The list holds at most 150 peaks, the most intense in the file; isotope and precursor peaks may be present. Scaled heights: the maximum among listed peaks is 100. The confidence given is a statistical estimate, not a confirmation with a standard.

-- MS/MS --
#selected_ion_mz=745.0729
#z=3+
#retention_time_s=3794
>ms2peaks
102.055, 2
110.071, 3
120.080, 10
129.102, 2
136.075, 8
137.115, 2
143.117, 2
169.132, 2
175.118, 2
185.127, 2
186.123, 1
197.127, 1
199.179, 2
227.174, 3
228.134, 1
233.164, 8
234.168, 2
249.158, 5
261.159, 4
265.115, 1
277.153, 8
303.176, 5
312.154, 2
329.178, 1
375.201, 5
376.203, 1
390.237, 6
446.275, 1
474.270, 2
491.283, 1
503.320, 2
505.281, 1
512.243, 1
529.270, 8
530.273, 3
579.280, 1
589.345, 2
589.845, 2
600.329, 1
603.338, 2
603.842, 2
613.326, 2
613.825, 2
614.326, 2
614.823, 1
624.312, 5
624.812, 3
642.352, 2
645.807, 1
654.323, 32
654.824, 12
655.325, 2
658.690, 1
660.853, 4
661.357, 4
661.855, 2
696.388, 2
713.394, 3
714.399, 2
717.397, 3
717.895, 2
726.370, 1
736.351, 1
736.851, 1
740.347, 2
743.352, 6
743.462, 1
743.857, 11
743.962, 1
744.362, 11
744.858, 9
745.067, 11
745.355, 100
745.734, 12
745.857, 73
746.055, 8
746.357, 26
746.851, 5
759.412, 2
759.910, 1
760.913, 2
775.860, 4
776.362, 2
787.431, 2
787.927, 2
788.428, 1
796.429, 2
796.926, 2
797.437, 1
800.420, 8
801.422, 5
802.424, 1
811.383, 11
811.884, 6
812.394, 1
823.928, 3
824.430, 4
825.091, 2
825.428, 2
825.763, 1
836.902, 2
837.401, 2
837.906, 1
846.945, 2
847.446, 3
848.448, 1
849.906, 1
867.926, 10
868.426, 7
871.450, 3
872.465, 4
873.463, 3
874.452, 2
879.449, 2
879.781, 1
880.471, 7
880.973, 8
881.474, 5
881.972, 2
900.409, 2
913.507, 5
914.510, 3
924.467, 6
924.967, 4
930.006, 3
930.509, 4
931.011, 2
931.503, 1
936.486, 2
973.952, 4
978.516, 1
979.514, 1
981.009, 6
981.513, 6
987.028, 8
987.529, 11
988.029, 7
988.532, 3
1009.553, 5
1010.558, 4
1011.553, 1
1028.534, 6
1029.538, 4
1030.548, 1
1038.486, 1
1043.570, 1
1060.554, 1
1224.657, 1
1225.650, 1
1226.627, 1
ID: FLNVIERHPVDISAIPEQR
Assignment confidence: 99%
Next best: nothing close
Mass error: -2.1 ppm
Protein match: Lysine-specific demethylase 4B (KDM4B, O94953)
Taxon: Homo sapiens
Observed mass: 2232.197 Da
Residues whose order the peaks leave open: R7-H8, P9-V10, P16-E17
Ions assigned:
y1	175.118
y2	303.176
y4	529.270
y5	642.352
y6	713.394
y7	800.420
y8	913.507
y9	1028.534
y11	1224.657
y13^2+	759.412
y14^2+	823.928
y15^2+	880.471
y16^2+	930.006
y17^2+	987.028
y18^2+	1043.570
b2	261.159
b3	375.201
b4	474.270
b8	1009.553
b8^2+	505.281
b10^2+	603.338
b11^2+	660.853
b12^2+	717.397
b13^2+	760.913
b14^2+	796.429
y4-NH3	512.243
y17-NH3^2+	978.516
b14-H2O^2+	787.431
a2	233.164
a4	446.275
prec^3+	745.067
internal PVD	312.154
immonium E	102.055
immonium H	110.071
immonium F	120.080
a2 M+1	234.168
b3 M+1	376.203
y4 M+1	530.273
b10^2+ M+1	603.842
b11^2+ M+1	661.357
b11^2+ M+2	661.855
y6 M+1	714.399
b12^2+ M+1	717.895
y13^2+ M+1	759.910
b14-H2O^2+ M+1	787.927
b14-H2O^2+ M+2	788.428
b14^2+ M+1	796.926
y7 M+1	801.422
y7 M+2	802.424
y14^2+ M+1	824.430
y15^2+ M+1	880.973
y15^2+ M+2	881.474
y15^2+ M+3	881.972
y8 M+1	914.510
y16^2+ M+1	930.509
y16^2+ M+2	931.011
y17^2+ M+1	987.529
y17^2+ M+2	988.029
y17^2+ M+3	988.532
b8 M+1	1010.558
b8 M+2	1011.553
y9 M+1	1029.538
y9 M+2	1030.548
y11 M+1	1225.650

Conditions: Sampled organism(s): Homo sapiens. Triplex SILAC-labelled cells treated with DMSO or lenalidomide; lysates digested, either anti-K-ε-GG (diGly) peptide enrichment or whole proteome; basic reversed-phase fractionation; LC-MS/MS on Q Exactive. The protease used was trypsin. For these spectra the fragmentation method was HCD.